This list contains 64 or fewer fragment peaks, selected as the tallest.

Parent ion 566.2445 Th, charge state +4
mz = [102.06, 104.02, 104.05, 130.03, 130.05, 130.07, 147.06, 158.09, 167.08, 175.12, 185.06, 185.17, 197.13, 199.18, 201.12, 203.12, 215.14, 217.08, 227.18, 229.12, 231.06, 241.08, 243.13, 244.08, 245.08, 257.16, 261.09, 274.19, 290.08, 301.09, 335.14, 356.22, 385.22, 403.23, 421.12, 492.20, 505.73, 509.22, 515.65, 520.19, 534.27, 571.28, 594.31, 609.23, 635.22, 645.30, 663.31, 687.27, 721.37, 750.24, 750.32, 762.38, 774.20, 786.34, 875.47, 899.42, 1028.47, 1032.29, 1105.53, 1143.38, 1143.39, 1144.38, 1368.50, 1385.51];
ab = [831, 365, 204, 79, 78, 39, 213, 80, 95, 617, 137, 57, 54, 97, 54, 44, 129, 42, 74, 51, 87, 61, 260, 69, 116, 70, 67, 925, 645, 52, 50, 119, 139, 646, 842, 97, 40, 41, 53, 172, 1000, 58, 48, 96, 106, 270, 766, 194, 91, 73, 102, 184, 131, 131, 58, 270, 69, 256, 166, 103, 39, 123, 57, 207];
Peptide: C(+71.04)DMVDDEELLELVEMEVR + an aluminium ion in place of three protons (+23.958 Da) (site open)
Certainty: 40%
Neutral mass: 2260.949 Da
Assignments:
y4 534.27
y2 274.19
b3 421.12
imm E 102.06
y5 663.31
y3 403.23
b2 290.08
y1 175.12
y5-H2O 645.30
internal EL 243.13
b8 1032.29
a1 147.06
imm M 104.05
y6 762.38
b4 520.19
y3-H2O 385.22
b6 774.20
internal EL-CO 215.14
internal ELL 356.22
b5 635.22
a4 492.20
internal LL-CO 199.18
y1-NH3 158.09
internal LL 227.18
y2-NH3 257.16
internal EM 261.09
y7 875.47
internal VE-CO 201.12
internal VE 229.12

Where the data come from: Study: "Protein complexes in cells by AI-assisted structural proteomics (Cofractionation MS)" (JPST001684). The sample was obtained from Bacillus subtilis subsp. subtilis str. 168. Protease: trypsin. Instrument for these spectra: Q Exactive.